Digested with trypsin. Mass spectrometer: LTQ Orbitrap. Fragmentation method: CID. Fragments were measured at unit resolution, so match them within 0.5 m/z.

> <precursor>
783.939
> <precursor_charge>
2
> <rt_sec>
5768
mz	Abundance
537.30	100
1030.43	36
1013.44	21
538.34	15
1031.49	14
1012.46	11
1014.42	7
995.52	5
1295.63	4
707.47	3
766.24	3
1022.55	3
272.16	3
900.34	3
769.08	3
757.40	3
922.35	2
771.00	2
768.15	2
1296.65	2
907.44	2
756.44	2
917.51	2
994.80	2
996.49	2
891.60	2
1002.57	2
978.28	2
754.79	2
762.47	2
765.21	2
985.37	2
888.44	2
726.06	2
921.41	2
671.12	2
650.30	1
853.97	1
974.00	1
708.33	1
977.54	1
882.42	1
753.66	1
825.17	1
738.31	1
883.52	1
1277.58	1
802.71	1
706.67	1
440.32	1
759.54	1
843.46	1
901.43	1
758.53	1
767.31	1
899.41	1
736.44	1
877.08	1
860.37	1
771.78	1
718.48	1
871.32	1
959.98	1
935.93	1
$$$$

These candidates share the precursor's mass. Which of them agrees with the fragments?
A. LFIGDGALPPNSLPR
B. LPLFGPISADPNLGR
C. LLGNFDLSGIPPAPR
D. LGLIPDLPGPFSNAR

The answer is C. Compare the matched b and y ions: 2 for A, 3 for B, 12 for C and 2 for D.

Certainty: very high
Fragment ions: y2 at 272.16 | y5 at 537.30 | y5 isotope at 538.34 | y7 at 707.47 | y7 isotope at 708.33 | b7-NH3 at 756.44 | b9-NH3 at 900.34 | b9-NH3 isotope at 901.43 | y9 at 907.44 | b9 at 917.51 | b10-H2O at 1012.46 | b10-NH3 at 1013.44 | b10-NH3 isotope at 1014.42 | y10 at 1022.55 | b10 at 1030.43 | b10 isotope at 1031.49 | b13 at 1295.63 | b13 isotope at 1296.65